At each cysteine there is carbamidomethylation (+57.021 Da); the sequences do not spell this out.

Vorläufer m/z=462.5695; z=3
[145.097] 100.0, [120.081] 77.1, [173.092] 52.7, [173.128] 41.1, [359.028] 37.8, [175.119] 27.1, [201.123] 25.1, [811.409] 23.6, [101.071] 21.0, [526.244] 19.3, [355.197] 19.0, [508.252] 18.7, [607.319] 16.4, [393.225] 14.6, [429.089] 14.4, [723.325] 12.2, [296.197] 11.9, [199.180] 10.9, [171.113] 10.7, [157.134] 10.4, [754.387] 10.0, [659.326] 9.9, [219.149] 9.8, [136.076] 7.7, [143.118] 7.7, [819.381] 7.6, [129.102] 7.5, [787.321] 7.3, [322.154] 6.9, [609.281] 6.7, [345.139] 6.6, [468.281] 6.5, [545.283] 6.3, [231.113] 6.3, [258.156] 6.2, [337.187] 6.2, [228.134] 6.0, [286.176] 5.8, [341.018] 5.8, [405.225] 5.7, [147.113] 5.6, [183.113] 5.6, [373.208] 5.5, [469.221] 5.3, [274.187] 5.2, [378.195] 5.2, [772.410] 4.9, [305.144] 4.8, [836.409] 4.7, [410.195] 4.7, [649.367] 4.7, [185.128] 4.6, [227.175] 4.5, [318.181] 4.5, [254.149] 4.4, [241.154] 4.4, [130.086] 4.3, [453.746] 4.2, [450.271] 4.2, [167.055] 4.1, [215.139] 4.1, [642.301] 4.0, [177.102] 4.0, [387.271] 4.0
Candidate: TALSILNM[Oxidation]GFM[Oxidation]R [99%]
PTMs: oxidation on M8 and oxidation on M11; Backbone bonds with an ion: 8 of 11; Protein match: Bisucaberin biosynthesis protein C (bibC, B6EP94); Organism: Aliivibrio salmonicida; Measured neutral mass: 1384.687 Da
Annotated peaks: 120.08 (imm(F)) | 145.10 (a2) | 157.13 (internal AL-CO) | 173.09 (b2) | 173.13 (internal LS-CO) | 175.12 (y1) | 183.11 (internal LS-H2O) | 185.13 (internal AL) | 199.18 (internal IL-CO) | 201.12 (internal LS) | 227.18 (internal IL) | 228.13 (internal LN) | 258.16 (y2-CH4SO) | 286.18 (b3) | 322.15 (y2) | 355.20 (b4-H2O) | 373.21 (b4) | 405.23 (y3-CH4SO) | 468.28 (b5-H2O) | 469.22 (y3) | 526.24 (y4) | 609.28 (y5-CH4SO) | 723.33 (y6-CH4SO) | 787.32 (y6) | 836.41 (y7-CH4SO)

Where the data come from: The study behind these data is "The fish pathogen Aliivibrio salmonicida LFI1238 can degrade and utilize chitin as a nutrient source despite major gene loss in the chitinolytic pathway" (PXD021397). Species: Aliivibrio salmonicida LFI1238. The sample: strain: LFI1238; medium: minimal medium with 1% beta-chitin as sole carbon source; time: mid-exponential phase. Digestion protease: trypsin. Spectra were acquired by HCD fragmentation; the instrument was Q Exactive.